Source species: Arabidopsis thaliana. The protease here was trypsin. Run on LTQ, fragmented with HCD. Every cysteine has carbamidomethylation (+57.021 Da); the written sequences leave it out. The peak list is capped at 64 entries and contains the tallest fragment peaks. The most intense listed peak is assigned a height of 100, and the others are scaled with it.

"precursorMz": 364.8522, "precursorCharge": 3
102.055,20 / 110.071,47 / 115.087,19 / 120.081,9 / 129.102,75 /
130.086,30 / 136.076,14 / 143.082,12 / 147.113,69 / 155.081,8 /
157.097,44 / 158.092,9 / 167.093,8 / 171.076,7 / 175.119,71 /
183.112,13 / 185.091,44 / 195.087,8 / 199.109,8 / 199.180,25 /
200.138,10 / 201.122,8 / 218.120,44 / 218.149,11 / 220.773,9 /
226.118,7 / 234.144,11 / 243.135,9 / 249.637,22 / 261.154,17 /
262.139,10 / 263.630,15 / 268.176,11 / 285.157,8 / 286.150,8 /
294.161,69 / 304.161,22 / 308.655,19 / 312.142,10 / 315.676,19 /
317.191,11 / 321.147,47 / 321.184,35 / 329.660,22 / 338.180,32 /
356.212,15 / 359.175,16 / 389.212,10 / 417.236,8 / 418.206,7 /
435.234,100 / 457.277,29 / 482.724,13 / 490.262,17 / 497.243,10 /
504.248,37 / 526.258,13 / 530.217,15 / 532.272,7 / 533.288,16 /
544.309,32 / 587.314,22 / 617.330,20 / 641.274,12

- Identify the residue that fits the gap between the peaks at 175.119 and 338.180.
  A residue mass of 163.063, that of tyrosine (Y), matches the observed gap of 163.061.

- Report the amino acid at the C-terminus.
  R (arginine).

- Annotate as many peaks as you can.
  175.119 y1+, 338.180 y2+, 435.234 y3+, 218.120 y3++, 482.724 y7++, 329.660 b5++, 158.092 y1-NH3+, 418.206 y3-NH3+, 268.176 b2-NH3+, 199.109 b3-NH3++, 526.258 b4-NH3+, 263.630 b4-NH3++, 321.147 b5-NH3++, 359.175 parent-NH3+++, 530.217 int. REED, 102.055 immonium E, 136.076 immonium Y

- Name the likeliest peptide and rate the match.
  1. KREEDPYR, probability 95%

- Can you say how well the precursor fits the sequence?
  The deviation from the calculated m/z of 364.8526 is -1.1 ppm.